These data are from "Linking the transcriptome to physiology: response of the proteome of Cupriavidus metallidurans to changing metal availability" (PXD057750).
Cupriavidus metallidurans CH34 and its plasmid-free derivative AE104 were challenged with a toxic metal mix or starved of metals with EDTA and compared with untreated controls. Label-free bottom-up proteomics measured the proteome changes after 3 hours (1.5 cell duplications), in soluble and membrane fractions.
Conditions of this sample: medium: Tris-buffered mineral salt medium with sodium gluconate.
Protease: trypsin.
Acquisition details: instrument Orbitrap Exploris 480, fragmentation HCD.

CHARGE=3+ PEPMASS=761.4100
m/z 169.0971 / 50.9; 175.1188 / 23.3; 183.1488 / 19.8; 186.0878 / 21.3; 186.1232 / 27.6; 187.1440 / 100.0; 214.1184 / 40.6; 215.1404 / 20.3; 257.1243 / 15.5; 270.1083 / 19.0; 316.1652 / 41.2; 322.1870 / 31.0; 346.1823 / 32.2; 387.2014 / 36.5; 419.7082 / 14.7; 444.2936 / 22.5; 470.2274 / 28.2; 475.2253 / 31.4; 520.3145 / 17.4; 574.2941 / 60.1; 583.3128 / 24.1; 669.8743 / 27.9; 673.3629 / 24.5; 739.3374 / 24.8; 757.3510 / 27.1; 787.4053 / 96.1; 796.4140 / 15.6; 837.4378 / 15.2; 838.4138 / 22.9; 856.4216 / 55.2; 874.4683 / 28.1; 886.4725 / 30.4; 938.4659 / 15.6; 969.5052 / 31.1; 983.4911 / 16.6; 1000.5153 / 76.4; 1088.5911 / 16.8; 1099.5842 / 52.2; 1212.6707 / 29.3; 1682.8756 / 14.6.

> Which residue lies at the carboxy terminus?
It is arginine (R).

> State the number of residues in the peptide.
Its length is 22 residues.

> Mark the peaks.
175.1188 y(1) +R; 346.1823 y(3) +GN; 475.2253 y(4) +E; 574.2941 y(5) +V; 673.3629 y(6) +V; 787.4053 y(7) +N; 886.4725 y(8) +V; 1000.5153 y(9) +N; 1099.5842 y(10) +V; 1212.6707 y(11) +I; 215.1404 b(2) +TI; 983.4911 y(9)-NH3; 187.1440 a(2); 169.0971 PA internal; 186.1232 VN-CO internal; 214.1184 VN internal; 270.1083 PGD internal; 316.1652 PAF internal; 387.2014 PAFA internal; 470.2274 PGDTV internal

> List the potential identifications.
{"TIPAFAPGDTVIVNVNVVEGNR": "firm"}